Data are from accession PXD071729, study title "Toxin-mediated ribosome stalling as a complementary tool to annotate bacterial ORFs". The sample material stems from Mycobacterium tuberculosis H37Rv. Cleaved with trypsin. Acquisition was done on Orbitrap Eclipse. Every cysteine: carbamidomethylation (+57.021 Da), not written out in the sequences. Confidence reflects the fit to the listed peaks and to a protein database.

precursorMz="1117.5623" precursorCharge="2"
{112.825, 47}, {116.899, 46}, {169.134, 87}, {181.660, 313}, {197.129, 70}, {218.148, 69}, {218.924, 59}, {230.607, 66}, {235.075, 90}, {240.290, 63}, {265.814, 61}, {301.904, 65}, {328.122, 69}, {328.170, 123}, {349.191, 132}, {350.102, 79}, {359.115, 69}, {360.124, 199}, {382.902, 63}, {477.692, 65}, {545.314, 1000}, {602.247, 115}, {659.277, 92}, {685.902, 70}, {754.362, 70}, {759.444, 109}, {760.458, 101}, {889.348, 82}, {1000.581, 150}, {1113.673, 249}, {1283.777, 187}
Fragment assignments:
545.314 → y5
1113.673 → y11
360.124 → internal PDM[Oxidation]
1283.777 → y13
1000.581 → y10
349.191 → y3
328.170 → internal PVM
602.247 → internal PDM[Oxidation]IE
759.444 → y7
235.075 → b2
169.134 → internal PV-CO
350.102 → b3
197.129 → internal PV
218.148 → y2
Proposed sequence: M[Oxidation]SDPDM[Oxidation]IEGIIAAVTIPVMAK
Posterior probability: 90%
PTMs: oxidation on M1 and oxidation on M6 | Elemental formula: C96H164N22O32S3 | Calculated mass: 2233.1044 Da | Precursor error: +2.5 ppm | Matched intensity: 65% | Bond coverage: 9 of 20 | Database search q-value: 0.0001 | Observed mass: 2233.110 Da | Order not fixed by the main ion series: M1-S2, P4-E8, G9-I10, A12-V14, T15-I16, P17-V18, A20-K21